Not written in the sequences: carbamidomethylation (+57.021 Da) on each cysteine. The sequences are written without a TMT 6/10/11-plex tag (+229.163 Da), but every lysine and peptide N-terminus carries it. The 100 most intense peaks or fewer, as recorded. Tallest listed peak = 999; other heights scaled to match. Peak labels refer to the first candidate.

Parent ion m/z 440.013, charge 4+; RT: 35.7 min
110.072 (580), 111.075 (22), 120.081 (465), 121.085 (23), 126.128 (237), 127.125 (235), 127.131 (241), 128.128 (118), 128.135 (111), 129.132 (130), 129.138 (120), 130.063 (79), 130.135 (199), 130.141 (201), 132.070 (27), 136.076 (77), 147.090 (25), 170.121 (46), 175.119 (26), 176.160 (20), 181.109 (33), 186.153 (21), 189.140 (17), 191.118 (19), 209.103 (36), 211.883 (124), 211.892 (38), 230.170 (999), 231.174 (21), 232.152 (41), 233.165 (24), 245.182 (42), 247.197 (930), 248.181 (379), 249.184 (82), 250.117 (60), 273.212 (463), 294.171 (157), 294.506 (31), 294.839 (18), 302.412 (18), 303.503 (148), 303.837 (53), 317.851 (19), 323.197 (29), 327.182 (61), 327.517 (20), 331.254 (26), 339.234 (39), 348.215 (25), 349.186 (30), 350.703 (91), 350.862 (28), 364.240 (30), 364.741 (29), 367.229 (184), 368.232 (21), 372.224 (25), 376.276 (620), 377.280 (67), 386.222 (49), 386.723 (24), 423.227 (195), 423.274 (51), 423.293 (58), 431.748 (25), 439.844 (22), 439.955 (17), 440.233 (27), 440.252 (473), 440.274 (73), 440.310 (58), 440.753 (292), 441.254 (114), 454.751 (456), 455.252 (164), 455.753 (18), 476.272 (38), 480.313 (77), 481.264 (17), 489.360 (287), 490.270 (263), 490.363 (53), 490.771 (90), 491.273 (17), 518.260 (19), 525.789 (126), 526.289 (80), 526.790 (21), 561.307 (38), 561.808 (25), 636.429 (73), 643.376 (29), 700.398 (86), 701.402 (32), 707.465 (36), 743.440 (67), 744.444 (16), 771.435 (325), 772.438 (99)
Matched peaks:
- y1+ +K, 376.276
- y2+ +L, 489.360
- y2++, 245.182
- y3+ +F, 636.429
- y4+ +A, 707.465
- y9+++, 372.224
- b1+ +H, 367.229
- b2+ +I, 480.313
- b3+ +Y, 643.376
- b4+ +G, 700.398
- b4++, 350.703
- b5+ +A, 771.435
- b5++, 386.222
- b6++ +H, 454.751
- b6+++, 303.503
- b7++ +A, 490.270
- b7+++, 327.182
- b8++ +A, 525.789
- b8+++, 350.862
- b9++ +A, 561.307
- b7-H2O++, 481.264
- a1+, 339.234
- a5+, 743.440
- internal AH-CO, 181.109
- internal AH, 209.103
- immonium H, 110.072
- immonium F, 120.081
- immonium Y, 136.076
- cleaved tag, 230.170
- reporter ion, 126.128
- reporter ion, 127.125
- reporter ion, 127.131
- reporter ion, 128.128
- reporter ion, 128.135
- reporter ion, 129.132
- reporter ion, 129.138
- reporter ion, 130.135
- reporter ion, 130.141
- immonium H M+1, 111.075
- immonium F M+1, 121.085
- cleaved tag M+1, 231.174
- b6+++ M+1, 303.837
- b7+++ M+1, 327.517
- b1+ M+1, 368.232
- y1+ M+1, 377.280
- b5++ M+1, 386.723
- b6++ M+1, 455.252
- b6++ M+2, 455.753
- y2+ M+1, 490.363
- b7++ M+1, 490.771
- b7++ M+2, 491.273
- b8++ M+1, 526.289
- b8++ M+2, 526.790
- b9++ M+1, 561.808
- b4+ M+1, 701.402
- a5+ M+1, 744.444
- b5+ M+1, 772.438
Putative peptide: HIYGAHAAAFLK
Confidence: almost certain, 99%
Also possible: none found
Modified residues: only the fixed ones
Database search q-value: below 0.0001
Precursor neutral mass: 1756.023 Da
Residues the ladder does not order: none

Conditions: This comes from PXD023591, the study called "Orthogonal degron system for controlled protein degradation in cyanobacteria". Source organism: Synechococcus elongatus PCC 7942 = FACHB-805. Sample conditions: strain: PCC 7942; method: TMT labelling, nanoLC-MS/MS Q Exactive HF-X, HCD DDA; mixed conditions: uninduced, 2 h induced, 4 h induced degron system (3 replicates each). Protease for the digest: trypsin.